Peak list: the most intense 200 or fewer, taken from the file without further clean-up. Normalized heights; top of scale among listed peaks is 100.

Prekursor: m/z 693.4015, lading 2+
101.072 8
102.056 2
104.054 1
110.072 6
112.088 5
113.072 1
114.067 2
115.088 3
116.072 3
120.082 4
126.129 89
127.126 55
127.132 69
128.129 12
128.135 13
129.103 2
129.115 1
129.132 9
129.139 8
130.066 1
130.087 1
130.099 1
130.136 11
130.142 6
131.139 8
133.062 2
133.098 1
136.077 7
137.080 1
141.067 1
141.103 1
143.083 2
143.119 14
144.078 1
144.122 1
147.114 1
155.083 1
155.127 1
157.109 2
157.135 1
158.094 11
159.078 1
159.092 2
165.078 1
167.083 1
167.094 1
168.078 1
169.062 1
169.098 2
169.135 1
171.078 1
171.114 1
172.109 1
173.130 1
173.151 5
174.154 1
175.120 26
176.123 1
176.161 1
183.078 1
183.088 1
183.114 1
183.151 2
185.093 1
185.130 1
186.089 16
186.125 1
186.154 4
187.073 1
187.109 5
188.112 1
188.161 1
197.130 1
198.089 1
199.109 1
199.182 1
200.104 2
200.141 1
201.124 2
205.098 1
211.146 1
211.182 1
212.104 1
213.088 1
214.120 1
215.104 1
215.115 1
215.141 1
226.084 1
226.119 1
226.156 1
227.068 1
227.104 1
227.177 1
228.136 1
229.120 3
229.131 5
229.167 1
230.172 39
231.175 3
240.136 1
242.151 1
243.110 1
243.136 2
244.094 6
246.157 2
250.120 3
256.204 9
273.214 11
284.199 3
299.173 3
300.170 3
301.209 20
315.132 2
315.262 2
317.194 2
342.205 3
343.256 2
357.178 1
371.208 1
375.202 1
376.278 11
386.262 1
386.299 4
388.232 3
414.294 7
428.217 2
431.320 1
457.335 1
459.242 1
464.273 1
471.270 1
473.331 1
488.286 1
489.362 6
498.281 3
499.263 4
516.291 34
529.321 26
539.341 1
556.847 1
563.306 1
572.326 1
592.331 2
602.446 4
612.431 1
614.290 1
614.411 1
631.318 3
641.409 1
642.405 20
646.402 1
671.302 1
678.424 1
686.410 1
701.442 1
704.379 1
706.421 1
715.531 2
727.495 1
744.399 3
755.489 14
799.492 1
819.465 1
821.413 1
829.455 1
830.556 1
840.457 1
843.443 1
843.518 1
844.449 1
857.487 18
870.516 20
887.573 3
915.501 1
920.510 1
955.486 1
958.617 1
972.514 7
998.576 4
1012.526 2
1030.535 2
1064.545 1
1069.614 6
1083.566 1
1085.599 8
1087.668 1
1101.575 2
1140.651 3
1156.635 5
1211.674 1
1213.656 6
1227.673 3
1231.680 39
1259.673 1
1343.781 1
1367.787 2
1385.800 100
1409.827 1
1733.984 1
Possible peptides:
1) (tmt)-AIDLIDQAAAR | almost certain
PTMs: a TMT 6/10/11-plex tag on the N-terminus
Molecular formula: C57[13C]4H105N16[15N]O19
Calculated mass: 1384.7877 Da
Matched intensity: 73%
Protein match: ATP-dependent Clp protease ATP-binding subunit (clpC2, Q0K1F3)
Organism: Cupriavidus necator
Observed mass: 1384.788 Da
Peak labels: {"1385.800": "precursor+", "126.129": "reporter ion", "127.132": "reporter ion", "127.126": "reporter ion", "230.172": "tag ion", "516.291": "y5+", "175.120": "y1+", "529.321": "b3+", "301.209": "b1+", "870.516": "b6+", "642.405": "b4+", "857.487": "y8+", "755.489": "b5+", "128.135": "reporter ion", "128.129": "reporter ion", "130.136": "reporter ion", "158.094": "y1-NH3+", "273.214": "a1+", "129.132": "reporter ion", "129.139": "reporter ion", "131.139": "reporter ion", "1085.599": "y10+", "101.072": "imm(Q)", "972.514": "y9+", "414.294": "b2+", "130.142": "reporter ion", "1069.614": "b8+", "244.094": "DQ internal", "229.131": "y2-NH3+", "112.088": "imm(R-NH3)", "499.263": "y5-NH3+", "386.299": "a2+", "998.576": "b7+", "229.120": "ID internal", "300.170": "y3-NH3+", "631.318": "y6+", "115.088": "AA-CO internal", "342.205": "IDL internal", "744.399": "y7+", "1140.651": "b9+", "231.175": "tag ion isotope", "388.232": "y4+", "315.132": "DQA internal", "246.157": "y2+", "428.217": "IDQA internal", "143.083": "AA internal", "157.109": "y1-H2O+", "201.124": "ID-CO internal", "317.194": "y3+", "200.104": "QA internal", "357.178": "IDQ internal", "614.290": "y6-NH3+", "176.123": "y1+ isotope", "727.495": "a5+", "227.177": "LI internal", "371.208": "y4-NH3+", "199.182": "LI-CO internal", "614.411": "a4+", "214.120": "AAA internal", "129.115": "imm(R)", "172.109": "QA-CO internal", "840.457": "y8-NH3+", "955.486": "y9-NH3+"}

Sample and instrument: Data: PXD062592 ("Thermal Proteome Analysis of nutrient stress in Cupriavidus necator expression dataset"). Sample species: Cupriavidus necator H16. Recorded for this sample: strain: H16; material: cells. Peptides were produced with trypsin as the protease. The instrument used was Q Exactive. Peaks come from MaxQuant's processed lists, in which most multiply charged fragments are given as 1+.